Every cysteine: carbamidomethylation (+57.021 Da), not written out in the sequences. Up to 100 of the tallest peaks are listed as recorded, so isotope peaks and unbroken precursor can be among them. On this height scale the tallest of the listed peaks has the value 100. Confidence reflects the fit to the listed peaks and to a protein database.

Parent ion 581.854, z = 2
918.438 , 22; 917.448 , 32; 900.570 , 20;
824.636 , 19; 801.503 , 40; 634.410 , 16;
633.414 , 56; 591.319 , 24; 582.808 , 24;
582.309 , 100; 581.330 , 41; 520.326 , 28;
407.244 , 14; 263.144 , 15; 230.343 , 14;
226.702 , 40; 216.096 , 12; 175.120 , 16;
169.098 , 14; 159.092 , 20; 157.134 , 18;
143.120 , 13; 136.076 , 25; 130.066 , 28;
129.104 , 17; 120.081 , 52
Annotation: 263.144 [y2], 407.244 [b4], 520.326 [b5], 633.414 [b6], 801.503 [b8], 900.570 [b9]
Likeliest peptide: HLGVILPAVML
Chance of being right: 99%
Lower-ranked matches: none
Mods: none | Chemical formula: C55H95N13O12S | Calculated monoisotopic mass: 1161.6944 Da | Matched intensity: 24% | Bond coverage: 5 of 10 | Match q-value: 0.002 | Organism: Homo sapiens | Specificity: one end was not made by the enzyme | Stretches of unproven order: H1-V4, P7-A8, M10-L11

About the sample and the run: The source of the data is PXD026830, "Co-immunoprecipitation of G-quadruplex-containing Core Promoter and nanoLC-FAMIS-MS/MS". The sample was taken from Homo sapiens. Biotinylated G4-containing core promoter DNA on streptavidin beads incubated with HEK293T nuclear extract ± TMPyP4; on-bead two-step trypsin digestion in urea, C18 StageTip desalting; EASY-nLC Hypersil GOLD C18, 3 h gradient, Orbitrap Exploris 480 with FAIMS Pro. Sample conditions: strain: HEK293T; material: nuclear extract; extract: pull-down with biotinylated G4-containing core promoter DNA; treatment: vehicle (DMSO). enzyme=trypsin. Measured on Orbitrap Exploris 480 (HCD).